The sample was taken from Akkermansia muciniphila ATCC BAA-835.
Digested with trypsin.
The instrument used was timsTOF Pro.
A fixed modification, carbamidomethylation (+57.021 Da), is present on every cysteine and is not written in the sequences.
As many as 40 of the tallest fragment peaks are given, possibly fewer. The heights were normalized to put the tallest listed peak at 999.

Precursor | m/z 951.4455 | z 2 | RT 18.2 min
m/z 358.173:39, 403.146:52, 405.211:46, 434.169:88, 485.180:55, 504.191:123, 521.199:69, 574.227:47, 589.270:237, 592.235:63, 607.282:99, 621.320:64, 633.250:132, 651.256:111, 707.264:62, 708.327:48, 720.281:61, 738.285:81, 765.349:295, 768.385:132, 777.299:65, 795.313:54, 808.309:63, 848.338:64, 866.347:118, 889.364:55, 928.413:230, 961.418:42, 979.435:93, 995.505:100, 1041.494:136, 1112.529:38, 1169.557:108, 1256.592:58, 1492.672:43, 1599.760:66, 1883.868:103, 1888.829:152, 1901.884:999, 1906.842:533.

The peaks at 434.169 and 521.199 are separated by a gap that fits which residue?
The residue matching the gap of 87.030 is serine (S), residue mass 87.032.

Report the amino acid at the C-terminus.
K = lysine.

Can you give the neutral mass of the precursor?
Applying (m/z − 1.00728) × 2 yields 1900.876 Da.

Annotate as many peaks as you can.
621.320: y6; 768.385: y7; 995.505: y9; 1599.760: y15; 434.169: b5; 521.199: b6; 592.235: b7; 707.264: b8; 808.309: b9; 574.227: b7-H2O; 889.364: b10-H2O; 1901.884: p

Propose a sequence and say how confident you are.
SGSAMSADTVNIFNSATTK
Match probability: 0.99